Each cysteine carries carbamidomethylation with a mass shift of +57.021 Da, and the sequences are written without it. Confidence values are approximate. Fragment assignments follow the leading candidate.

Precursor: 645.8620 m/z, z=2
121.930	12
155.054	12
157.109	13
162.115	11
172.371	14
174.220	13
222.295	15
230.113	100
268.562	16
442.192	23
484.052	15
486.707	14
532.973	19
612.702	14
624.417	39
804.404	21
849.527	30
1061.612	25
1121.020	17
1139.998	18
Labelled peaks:
* 230.113 = y3 +PGG
* 442.192 = y5 +PD
* 624.417 = b6
* 849.527 = b8 +PQ
* 1061.612 = b10 +PD
ID: RLLAAVPQPDPGG
How sure: 90%
Other possibilities: none
Monoisotopic mass: 1289.7092 Da | Intensity explained: 49% | Bond coverage: 3 of 12 | Protein match: ABC transporter, ATP-binding protein OppD (oppD, A0R260) | Protein positions: 602-614 | Species: Mycolicibacterium smegmatis | Precursor neutral mass: 1289.709 Da | Order not fixed by the main ion series: R1-V6, P7-Q8, P9-D10, P11-G13

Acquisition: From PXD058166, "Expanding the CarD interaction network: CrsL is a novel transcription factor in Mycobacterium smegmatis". Source species: Mycolicibacterium smegmatis. Recorded for this sample: material: cells; genotype: wild type (untagged); time: stationary phase (24 h); medium: Middlebrook 7H9 with 0.2% glycerol and 0.05% Tween 80; extract: anti-FLAG immunoprecipitation eluate. Protein digestion was performed with trypsin. MS/MS on Orbitrap Fusion Lumos, fragmentation by HCD.